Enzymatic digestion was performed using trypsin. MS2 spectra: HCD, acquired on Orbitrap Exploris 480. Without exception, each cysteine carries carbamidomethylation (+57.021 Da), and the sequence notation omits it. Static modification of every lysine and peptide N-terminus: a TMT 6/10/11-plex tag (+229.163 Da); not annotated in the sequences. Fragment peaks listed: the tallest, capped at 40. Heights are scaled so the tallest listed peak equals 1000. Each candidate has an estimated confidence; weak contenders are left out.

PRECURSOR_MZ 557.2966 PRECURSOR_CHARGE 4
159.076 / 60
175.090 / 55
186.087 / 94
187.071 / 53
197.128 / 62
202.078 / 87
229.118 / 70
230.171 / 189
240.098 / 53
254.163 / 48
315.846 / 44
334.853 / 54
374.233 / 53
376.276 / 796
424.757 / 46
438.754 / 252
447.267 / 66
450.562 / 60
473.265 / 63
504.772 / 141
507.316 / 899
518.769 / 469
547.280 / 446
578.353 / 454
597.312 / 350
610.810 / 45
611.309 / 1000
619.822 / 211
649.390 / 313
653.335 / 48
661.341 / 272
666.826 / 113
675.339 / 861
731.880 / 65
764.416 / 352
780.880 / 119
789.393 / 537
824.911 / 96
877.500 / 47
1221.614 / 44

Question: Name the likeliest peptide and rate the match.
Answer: KCECGQQLDAAMK
Est. probability: 99%
Competing matches: none in contention

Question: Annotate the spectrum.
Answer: 159.076 (int. DA-CO), 186.087 (int. GQ), 187.071 (int. DA), 229.118 (int. LD), 230.171 (whole tag), 254.163 (y2++), 374.233 (b2++), 376.276 (y1+), 438.754 (b3++), 507.316 (y2+), 518.769 (b4++), 547.280 (b5++), 578.353 (y3+), 611.309 (b6++), 649.390 (y4+), 666.826 (b7-NH3++), 675.339 (b7++), 731.880 (b8++), 764.416 (y5+), 780.880 (b9-NH3++), 789.393 (b9++), 824.911 (b10++), 877.500 (y6+), 1221.614 (b6+)

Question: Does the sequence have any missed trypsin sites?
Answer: The missed-cleavage count is 1, with no cut after K1.